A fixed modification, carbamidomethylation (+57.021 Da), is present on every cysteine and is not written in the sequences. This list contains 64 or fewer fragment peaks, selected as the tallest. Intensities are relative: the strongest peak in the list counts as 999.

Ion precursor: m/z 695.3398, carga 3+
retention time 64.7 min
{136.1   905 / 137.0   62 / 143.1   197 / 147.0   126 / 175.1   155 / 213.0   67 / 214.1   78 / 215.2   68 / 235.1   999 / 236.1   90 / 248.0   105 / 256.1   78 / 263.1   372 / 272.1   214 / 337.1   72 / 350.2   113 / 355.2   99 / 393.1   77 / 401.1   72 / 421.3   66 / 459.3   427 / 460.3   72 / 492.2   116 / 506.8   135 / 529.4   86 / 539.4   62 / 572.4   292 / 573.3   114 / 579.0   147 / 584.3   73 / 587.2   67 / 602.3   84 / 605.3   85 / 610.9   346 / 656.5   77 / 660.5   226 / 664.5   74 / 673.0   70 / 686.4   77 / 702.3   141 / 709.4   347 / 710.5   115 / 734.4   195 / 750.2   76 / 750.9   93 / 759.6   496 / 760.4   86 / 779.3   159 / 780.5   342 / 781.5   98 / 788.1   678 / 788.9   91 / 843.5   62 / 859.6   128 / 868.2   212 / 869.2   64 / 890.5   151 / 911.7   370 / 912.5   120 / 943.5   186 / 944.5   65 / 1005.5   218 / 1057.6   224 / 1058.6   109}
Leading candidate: VYSCGPTVYNYAHIGNLR
Assignment confidence: 0.90
Other possibilities: VYSCGPTVYNYAHLGNLR (prob. 0.10)
These differ only by I and L, which have the same mass.
Precursor error: +1.5 ppm
Matched intensity: 67%
Cleavages seen: 13 of 17
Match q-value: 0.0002
Matched peaks (top candidate): 175.1 y1 | 459.3 y4 | 572.4 y5 | 709.4 y6 | 355.2 y6 2+ | 780.5 y7 | 943.5 y8 | 1057.6 y9 | 529.4 y9 2+ | 610.9 y10 2+ | 660.5 y11 2+ | 759.6 y13 2+ | 506.8 y13 3+ | 788.1 y14 2+ | 868.2 y15 2+ | 911.7 y16 2+ | 263.1 b2 | 350.2 b3 | 492.2 b4-H2O | 235.1 a2 | 136.1 imm. Y | 460.3 y4 isotope | 573.3 y5 isotope | 710.5 y6 isotope | 781.5 y7 isotope | 944.5 y8 isotope | 1058.6 y9 isotope

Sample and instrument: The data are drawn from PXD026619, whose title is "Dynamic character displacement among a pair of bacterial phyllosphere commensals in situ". The study's record names Rhizobium sp. Leaf68 and Sphingomonas sp. Leaf257. Cleavage enzyme: trypsin. Fragmentation: HCD; instrument: Orbitrap Fusion. Fragment masses are of low resolution, good to about 0.5 m/z.